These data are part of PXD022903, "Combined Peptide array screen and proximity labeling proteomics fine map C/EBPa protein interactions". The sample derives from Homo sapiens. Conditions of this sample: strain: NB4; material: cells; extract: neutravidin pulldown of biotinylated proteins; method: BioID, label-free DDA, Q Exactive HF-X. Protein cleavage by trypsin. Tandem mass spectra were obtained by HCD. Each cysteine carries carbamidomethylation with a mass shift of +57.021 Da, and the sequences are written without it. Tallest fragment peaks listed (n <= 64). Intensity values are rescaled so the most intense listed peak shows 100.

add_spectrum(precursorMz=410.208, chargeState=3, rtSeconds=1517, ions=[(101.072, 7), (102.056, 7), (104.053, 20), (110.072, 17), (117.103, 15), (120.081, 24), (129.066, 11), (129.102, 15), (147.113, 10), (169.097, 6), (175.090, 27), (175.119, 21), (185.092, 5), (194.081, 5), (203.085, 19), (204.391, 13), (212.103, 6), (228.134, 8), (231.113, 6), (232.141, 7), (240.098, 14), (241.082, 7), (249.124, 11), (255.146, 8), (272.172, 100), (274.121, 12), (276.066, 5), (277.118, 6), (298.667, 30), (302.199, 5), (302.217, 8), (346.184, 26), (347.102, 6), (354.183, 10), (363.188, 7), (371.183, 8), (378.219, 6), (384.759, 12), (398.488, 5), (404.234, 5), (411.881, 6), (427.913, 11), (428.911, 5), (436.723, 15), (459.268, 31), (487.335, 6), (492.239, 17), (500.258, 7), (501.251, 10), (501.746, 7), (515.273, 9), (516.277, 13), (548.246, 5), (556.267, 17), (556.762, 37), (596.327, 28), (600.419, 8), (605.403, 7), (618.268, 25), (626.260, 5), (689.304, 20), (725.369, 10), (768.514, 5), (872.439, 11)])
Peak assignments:
175.119 y1
232.141 y2
346.184 y3
459.268 y4
596.327 y5
298.667 y5 2+
725.369 y6
363.188 y6 2+
872.439 y7
436.723 y7 2+
228.134 b2
354.183 y6-H2O 2+
492.239 y8-H2O 2+
556.267 y9-H2O 2+
556.762 y9-NH3 2+
101.072 immonium Q
102.056 immonium E
110.072 immonium H
120.081 immonium F
Top hit: VQEFEHINGR (very strong)
Monoisotopic mass: 1227.5996 Da
Explained intensity: 38%
From protein: Chromodomain-helicase-DNA-binding protein 3 (CHD3, Q12873)
Residues: 1502-1511